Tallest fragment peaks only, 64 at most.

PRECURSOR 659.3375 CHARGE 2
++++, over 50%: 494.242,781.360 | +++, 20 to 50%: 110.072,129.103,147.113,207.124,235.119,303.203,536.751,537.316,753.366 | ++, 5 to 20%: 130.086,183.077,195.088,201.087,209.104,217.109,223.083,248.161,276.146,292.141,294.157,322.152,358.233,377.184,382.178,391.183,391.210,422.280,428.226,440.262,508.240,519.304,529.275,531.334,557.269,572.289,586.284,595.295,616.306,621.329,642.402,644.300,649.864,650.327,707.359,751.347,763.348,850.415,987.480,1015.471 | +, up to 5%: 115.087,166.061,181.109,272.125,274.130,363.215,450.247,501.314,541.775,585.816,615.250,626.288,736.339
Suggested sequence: [Acetyl]-SAARESHPHGVK - near certain
Mods: acetylation on the N-terminus; Chemical formula: C55H88N20O18; Calculated monoisotopic mass: 1316.6585 Da; Precursor mass error: +1.4 ppm; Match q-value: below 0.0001; Source protein: Small acidic protein (Smap, Q9R0P4); Protein positions: 2-13; Neutral mass: 1316.660 Da
Annotation: H immonium 110.07, y1-H2O 129.10, y1-NH3 130.09, y1 147.11, b2-H2O 183.08, HG internal 195.09, b2 201.09, HP-CO internal 207.12, HP internal 235.12, b3 272.13, PHG internal 292.14, HGV internal 294.16, y3 303.20, SHP internal 322.15, b7-H2O++ 382.18, b7++ 391.18, PHGV internal 391.21, b4 428.23, y4 440.26, b9++ 508.24, a5 529.28, b10++ 536.75, y5 537.32, b5 557.27, y11-H2O++ 585.82, b11++ 586.28, a6 616.31, b6-H2O 626.29, b6 644.30, parent-H2O++ 650.33, a7 753.37, b7-H2O 763.35, b7 781.36, a9 987.48, b9 1015.47

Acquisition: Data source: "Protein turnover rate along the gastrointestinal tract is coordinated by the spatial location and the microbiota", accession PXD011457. Biological source: Mus musculus. Conditions of this sample: fraction: SAX fraction pH 11. The enzyme used for digestion was trypsin. The fragments were produced by HCD.